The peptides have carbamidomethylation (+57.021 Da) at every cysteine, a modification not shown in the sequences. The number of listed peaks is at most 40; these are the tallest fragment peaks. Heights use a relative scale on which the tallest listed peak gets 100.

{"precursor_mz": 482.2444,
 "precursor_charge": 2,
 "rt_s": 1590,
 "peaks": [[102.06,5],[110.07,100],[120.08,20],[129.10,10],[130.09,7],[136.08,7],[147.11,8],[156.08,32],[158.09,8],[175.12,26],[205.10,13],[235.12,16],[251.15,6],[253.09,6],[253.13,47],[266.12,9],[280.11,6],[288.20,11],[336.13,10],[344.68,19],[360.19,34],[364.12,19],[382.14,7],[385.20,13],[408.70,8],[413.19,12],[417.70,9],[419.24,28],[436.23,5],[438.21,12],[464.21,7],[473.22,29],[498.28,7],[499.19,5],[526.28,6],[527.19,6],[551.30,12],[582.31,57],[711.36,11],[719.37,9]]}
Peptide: FGAHLGQPH, probability 99%
Modifications: none | Molecular formula: C44H62N14O11 | Theoretical neutral mass: 962.4722 Da | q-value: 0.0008 | Protein match: Integrin beta-4 (ITGB4, P16144) | Position in protein: 1088-1096 | Taxon: Homo sapiens | Precursor neutral mass: 962.474 Da
Labelled peaks:
  156.08 y1+
  253.13 y2+
  438.21 y4+
  551.30 y5+
  344.68 y6++
  408.70 y8++
  205.10 b2+
  413.19 b4+
  526.28 b5+
  711.36 b7+
  235.12 y2-H2O+
  385.20 a4+
  498.28 a5+
  251.15 internal-HL
  266.12 internal-GAH
  436.23 internal-HLGQ
  110.07 imm(H)
  120.08 imm(F)

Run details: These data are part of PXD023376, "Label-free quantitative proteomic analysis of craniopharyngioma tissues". The sample was sourced from Homo sapiens. Conditions of this sample: material: tumor tissue; clinical group: adamantinomatous craniopharyngioma. The sample was digested using trypsin. Spectra were recorded on Q Exactive Plus using HCD fragmentation.